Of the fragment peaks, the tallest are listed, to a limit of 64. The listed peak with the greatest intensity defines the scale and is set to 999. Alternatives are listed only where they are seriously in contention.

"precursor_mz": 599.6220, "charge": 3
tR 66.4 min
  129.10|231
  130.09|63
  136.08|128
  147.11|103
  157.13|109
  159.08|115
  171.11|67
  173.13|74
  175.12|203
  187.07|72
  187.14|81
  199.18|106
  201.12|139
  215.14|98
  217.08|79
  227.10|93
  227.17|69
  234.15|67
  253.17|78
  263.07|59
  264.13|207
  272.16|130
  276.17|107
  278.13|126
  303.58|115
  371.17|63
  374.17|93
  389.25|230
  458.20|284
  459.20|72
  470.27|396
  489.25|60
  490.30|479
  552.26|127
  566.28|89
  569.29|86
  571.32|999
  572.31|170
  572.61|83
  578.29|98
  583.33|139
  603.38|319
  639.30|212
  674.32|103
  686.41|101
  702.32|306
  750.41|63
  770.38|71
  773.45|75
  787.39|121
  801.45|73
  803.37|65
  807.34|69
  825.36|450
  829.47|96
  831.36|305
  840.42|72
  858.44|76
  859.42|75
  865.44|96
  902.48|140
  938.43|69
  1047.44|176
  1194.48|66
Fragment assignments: y1 +R at 175.12; y2 +T at 276.17; y3 +L at 389.25; y4 +T at 490.30; y5 +L at 603.38; y6 +M(ox) at 750.41; y7 +D at 865.44; b3 +(ac)-GDR at 371.17; b4 +S at 458.20; b5++ +P at 278.13; b6 +F at 702.32; b7 +E at 831.36; b9 +TD at 1047.44; b10 +M(ox) at 1194.48; y6-CH4SO at 686.41; y7-CH4SO at 801.45; a2 at 187.07; parent-CH4SO+++ at 578.29; internal PFE at 374.17
Candidate peptides: {"(ac)-GDRSPFETDM(ox)LTLTR": "confident, 99%"}
Mods: acetylation on the N-terminus and oxidation on M10; Elemental formula: C75H121N21O28S; Matched intensity: 35%; Protein: Fructose-1,6-bisphosphatase isozyme 2 (FBP2, Q2KJJ9); Species: Bos taurus; Observed mass: 1795.844 Da

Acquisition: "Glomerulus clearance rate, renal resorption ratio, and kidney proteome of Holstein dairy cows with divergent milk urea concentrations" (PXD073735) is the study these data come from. This sample is of Bos taurus origin. Conditions of this sample: strain: German Holstein; material: kidney cortex and medulla; medium: total mixed ration, 15% crude protein. The protease used was trypsin. What were the spectra measured on? Q Exactive HF.